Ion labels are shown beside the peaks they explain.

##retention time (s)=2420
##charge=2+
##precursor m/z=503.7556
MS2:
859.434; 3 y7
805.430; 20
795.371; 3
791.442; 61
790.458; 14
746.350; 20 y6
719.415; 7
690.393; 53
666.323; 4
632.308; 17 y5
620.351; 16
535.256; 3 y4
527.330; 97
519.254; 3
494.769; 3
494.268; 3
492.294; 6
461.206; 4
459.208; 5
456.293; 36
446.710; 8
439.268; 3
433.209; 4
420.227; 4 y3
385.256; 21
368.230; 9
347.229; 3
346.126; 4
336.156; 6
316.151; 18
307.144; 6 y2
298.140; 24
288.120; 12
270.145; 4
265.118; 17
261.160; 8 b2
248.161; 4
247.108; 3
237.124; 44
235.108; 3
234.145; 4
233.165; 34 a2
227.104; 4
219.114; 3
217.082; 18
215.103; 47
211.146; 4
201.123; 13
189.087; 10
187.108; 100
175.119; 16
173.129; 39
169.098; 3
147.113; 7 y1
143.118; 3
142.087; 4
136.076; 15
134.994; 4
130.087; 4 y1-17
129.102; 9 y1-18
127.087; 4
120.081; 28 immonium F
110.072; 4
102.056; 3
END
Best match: FINPDLC(cam)K
ID confidence: probable
Mods: carbamidomethylation on C7; Theoretical neutral mass: 1005.4954 Da; Precursor mass error: +1.3 ppm; Share of listed intensity explained: 15%; Bonds covered: 7 of 7; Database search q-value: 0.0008; Protein match: Methylthioribose kinase (mtnK, A0ABT6TDK9); Residues whose order the peaks leave open: none
Probable co-eluting peptide: DVTYAAPLR/2 at m/z 503.27, with 175.12 is y1 | 215.10 is b2 | 316.15 is b3 | 385.26 is y3 | 456.29 is y4 | 527.33 is y5 | 690.39 is y6 | 791.44 is y7

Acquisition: The sample was taken from Cohnella sp. Sample details: strain: 56 VKM B-36720; genome: JAZDQE000000000; material: culture supernatant (secretome); extract: in-gel tryptic digest. Cleaved with trypsin. Acquisition details: instrument Q Exactive HF, fragmentation HCD.